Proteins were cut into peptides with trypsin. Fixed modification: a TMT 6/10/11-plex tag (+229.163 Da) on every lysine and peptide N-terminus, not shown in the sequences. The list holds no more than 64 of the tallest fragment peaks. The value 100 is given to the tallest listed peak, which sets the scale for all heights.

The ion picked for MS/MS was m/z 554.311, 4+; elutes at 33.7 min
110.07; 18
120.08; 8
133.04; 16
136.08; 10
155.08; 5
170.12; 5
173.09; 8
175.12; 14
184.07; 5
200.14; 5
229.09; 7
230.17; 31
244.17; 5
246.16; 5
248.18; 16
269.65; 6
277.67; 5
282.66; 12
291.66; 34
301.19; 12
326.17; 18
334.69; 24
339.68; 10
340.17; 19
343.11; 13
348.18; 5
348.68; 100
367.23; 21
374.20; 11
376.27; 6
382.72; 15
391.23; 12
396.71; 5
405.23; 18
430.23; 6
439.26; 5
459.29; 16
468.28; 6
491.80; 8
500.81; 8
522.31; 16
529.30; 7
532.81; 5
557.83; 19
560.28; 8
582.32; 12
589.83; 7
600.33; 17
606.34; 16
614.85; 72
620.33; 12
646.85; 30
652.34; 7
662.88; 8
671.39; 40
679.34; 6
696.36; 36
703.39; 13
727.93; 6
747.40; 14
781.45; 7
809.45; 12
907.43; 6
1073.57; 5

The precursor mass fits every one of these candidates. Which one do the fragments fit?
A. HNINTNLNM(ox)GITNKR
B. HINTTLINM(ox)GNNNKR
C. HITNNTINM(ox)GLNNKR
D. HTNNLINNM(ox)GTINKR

Choice D, HTNNLINNM(ox)GTINKR. Compare the matched b and y ions: 8 for A, 2 for B, 5 for C and 14 for D.

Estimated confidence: 99%
Marked peaks:
175.12 y1
459.29 y6^2
532.81 y7^2
589.83 y8^2
646.85 y9^2
703.39 y10^2
367.23 b1
468.28 b2
582.32 b3
291.66 b3^2
696.36 b4
348.68 b4^2
809.45 b5
405.23 b5^2
500.81 y7-CH4SO^2
557.83 y8-CH4SO^2
614.85 y9-CH4SO^2
671.39 y10-CH4SO^2
282.66 b3-H2O^2
679.34 b4-NH3
339.68 b4-H2O^2
340.17 b4-NH3^2
396.71 b5-NH3^2
781.45 a5
229.09 internal NN
110.07 imm(H)
230.17 intact tag